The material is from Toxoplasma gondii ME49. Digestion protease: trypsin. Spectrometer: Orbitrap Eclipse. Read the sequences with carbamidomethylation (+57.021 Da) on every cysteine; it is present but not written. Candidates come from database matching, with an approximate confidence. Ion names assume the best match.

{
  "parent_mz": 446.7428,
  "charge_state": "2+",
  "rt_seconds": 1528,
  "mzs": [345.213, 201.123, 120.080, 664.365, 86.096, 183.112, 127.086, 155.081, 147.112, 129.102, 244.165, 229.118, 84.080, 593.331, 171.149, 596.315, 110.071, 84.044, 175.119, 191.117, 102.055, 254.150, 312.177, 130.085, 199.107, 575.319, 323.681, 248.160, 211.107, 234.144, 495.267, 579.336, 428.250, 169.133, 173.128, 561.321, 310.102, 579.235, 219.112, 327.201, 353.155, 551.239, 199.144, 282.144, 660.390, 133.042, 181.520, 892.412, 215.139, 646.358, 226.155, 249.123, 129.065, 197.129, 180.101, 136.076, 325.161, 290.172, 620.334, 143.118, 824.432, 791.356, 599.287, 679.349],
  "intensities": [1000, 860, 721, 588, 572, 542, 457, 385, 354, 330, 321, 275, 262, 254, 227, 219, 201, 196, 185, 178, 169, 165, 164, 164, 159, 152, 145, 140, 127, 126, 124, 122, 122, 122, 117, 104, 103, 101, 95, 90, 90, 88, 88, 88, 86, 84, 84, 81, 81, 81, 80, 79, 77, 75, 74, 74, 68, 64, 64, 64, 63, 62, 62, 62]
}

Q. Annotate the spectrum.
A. [(147.112, "y1"), (248.160, "y2"), (345.213, "y3"), (593.331, "y5"), (664.365, "y6"), (229.118, "b2"), (129.102, "y1-H2O"), (130.085, "y1-NH3"), (327.201, "y3-H2O"), (428.250, "y4-H2O"), (575.319, "y5-H2O"), (646.358, "y6-H2O"), (323.681, "y6-H2O 2+"), (211.107, "b2-H2O"), (282.144, "b3-H2O"), (102.055, "a1"), (201.123, "a2"), (191.117, "internal AF-CO"), (199.107, "internal TP"), (219.112, "internal AF"), (249.123, "internal FT"), (84.044, "imm. E-H2O"), (84.080, "imm. K-NH3"), (120.080, "imm. F")]

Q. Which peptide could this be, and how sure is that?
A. EVAFTPTK (prob. 99%)

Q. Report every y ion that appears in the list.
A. y1, y2, y3, y5 and y6.